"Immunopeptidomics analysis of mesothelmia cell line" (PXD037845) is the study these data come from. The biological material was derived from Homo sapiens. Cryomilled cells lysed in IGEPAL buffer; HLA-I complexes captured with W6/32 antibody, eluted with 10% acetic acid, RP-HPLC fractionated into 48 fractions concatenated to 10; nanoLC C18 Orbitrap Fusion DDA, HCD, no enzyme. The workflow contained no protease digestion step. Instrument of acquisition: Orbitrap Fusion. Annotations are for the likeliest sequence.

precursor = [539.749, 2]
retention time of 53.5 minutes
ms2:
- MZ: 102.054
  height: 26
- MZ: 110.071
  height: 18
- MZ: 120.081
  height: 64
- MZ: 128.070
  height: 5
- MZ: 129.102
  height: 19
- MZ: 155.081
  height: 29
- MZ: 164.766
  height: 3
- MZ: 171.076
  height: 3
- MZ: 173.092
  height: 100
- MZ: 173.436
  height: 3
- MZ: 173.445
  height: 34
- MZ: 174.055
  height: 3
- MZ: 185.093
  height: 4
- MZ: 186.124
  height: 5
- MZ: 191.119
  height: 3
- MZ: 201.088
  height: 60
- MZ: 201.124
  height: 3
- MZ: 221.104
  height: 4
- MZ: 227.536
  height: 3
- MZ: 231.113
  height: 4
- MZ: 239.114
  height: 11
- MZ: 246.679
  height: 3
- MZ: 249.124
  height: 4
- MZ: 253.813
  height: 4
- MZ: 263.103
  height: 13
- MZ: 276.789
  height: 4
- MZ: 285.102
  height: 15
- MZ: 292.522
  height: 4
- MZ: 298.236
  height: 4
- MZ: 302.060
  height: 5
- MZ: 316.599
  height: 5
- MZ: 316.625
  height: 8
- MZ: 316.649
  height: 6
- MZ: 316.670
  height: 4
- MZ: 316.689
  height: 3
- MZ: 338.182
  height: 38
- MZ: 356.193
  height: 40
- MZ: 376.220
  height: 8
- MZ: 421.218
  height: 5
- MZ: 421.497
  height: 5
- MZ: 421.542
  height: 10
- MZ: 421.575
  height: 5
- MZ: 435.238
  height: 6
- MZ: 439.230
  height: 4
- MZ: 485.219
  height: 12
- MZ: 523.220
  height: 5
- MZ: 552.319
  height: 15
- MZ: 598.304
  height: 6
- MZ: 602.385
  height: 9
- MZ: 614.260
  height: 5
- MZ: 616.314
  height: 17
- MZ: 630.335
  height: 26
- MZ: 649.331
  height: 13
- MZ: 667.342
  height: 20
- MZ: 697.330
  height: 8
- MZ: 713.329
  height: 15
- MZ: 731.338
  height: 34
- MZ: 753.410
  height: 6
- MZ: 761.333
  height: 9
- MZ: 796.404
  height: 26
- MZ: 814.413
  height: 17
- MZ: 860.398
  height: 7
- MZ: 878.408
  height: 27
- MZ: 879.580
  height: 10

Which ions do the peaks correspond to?
y3 +HTV (356.193), y5 +LM[Oxidation] (616.314), y6 +D (731.338), y7 +F (878.408), b2 +AE (201.088), y2-H2O (201.124), y3-H2O (338.182), y4-CH4SO (439.230), y4-H2O (485.219), y5-CH4SO (552.319), y5-H2O (598.304), y6-CH4SO (667.342), y6-H2O (713.329), y7-CH4SO (814.413), y7-H2O (860.398), a2 (173.092), internal HT-H2O (221.104), internal HT (239.114), internal FD (263.103), internal M[Oxidation]H (285.102), internal FDLM[Oxidation] (523.220), imm(E) (102.054), imm(H) (110.071), imm(F) (120.081)

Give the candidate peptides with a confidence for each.
AEFDLM[Oxidation]HTV, probability 99%

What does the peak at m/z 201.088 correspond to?
Identity of m/z 201.088: b2 - the first 2 residues (AE), charge 1+.